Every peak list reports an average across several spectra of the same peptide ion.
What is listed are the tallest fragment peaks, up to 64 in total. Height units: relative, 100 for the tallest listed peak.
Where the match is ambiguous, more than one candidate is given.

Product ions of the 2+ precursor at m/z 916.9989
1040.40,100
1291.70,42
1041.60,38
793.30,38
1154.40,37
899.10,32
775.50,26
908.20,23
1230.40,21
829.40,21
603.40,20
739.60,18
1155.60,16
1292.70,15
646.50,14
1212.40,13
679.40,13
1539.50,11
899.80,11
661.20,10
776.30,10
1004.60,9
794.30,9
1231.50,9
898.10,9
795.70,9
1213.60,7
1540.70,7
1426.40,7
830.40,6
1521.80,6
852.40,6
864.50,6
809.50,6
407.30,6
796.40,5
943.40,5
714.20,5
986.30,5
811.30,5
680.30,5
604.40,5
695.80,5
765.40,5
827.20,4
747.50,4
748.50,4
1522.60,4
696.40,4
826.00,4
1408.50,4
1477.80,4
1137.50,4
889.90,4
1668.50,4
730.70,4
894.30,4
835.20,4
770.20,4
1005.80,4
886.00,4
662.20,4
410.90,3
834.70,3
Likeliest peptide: ELISVHNPNPEPVIFK
Chance of being right: 0.99
Mods: none
Elemental formula: C85H133N21O24
Matched intensity: 79%
Cleavages seen: 12 of 15
Residues the ladder does not order: P10-E11, P12-V13, F15-K16
Matched peaks:
407.30 y3
603.40 y5
604.40 y5 iso1
646.50 y11²⁺
661.20 b6-H2O
662.20 b6-H2O iso1
679.40 b6
680.30 b6 iso1
695.80 y12²⁺
739.60 y13²⁺
765.40 a7
775.50 b7-H2O
793.30 b7
794.30 b7 iso1
795.70 y14²⁺
811.30 y7-H2O
829.40 y7
830.40 y7 iso1
852.40 y15²⁺
908.20 precursor-H2O²⁺
943.40 y8
986.30 b9-H2O
1004.60 b9
1040.40 y9
1041.60 y9 iso1
1137.50 y10-NH3
1154.40 y10
1155.60 y10 iso1
1212.40 b11-H2O
1230.40 b11
1231.50 b11 iso1
1291.70 y11
1292.70 y11 iso1
1408.50 b13-H2O
1477.80 y13
1521.80 b14-H2O
1539.50 b14
1540.70 b14 iso1

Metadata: The sample derives from Schizosaccharomyces pombe. Which fragmentation method? CID. The fragment scans are low resolution (about ±0.5 m/z).